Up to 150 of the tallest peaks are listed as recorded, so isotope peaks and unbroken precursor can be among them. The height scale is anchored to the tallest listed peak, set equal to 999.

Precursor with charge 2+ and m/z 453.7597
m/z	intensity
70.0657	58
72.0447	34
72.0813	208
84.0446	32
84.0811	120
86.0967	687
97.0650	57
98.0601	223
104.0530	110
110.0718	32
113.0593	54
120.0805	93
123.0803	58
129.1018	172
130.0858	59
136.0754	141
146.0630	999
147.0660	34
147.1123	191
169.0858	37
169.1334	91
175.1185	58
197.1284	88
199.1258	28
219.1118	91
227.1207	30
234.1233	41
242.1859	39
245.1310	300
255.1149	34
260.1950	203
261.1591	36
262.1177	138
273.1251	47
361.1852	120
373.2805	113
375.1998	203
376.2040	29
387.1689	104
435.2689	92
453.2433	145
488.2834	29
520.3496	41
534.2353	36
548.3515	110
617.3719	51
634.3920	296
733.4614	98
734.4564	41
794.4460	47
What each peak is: [(147.1123, "y1"), (260.1950, "y2"), (373.2805, "y3"), (520.3496, "y4"), (634.3920, "y5"), (733.4614, "y6"), (273.1251, "b2"), (387.1689, "b3"), (534.2353, "b4"), (129.1018, "y1-H2O"), (130.0858, "y1-NH3"), (242.1859, "y2-H2O"), (617.3719, "y5-NH3"), (255.1149, "b2-H2O"), (146.0630, "a1"), (245.1310, "a2"), (234.1233, "internal-NF-CO"), (261.1591, "internal-FL"), (262.1177, "internal-NF"), (361.1852, "internal-VNF"), (375.1998, "internal-NFL"), (488.2834, "internal-NFLL"), (72.0813, "immonium V"), (84.0811, "immonium K-NH3"), (86.0967, "immonium L/I"), (104.0530, "immonium M"), (120.0805, "immonium F"), (147.0660, "a1 M+1"), (376.2040, "internal-NFL M+1")]
Proposed peptide: [Acetyl]-MVNFLLK (prob. 85%)
Molecular formula: C43H71N9O10S
Calculated mass: 905.5045 Da
Mass error: +0.4 ppm
Intensity explained: 75%
Backbone bonds with an ion: 6 of 6
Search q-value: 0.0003
Protein match: Ankyrin-2 (Ank2, Q8C8R3)
Residues whose order the peaks leave open: none

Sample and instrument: The sample was obtained from Mus musculus. Protein cleavage by trypsin. Source instrument: Q Exactive Plus.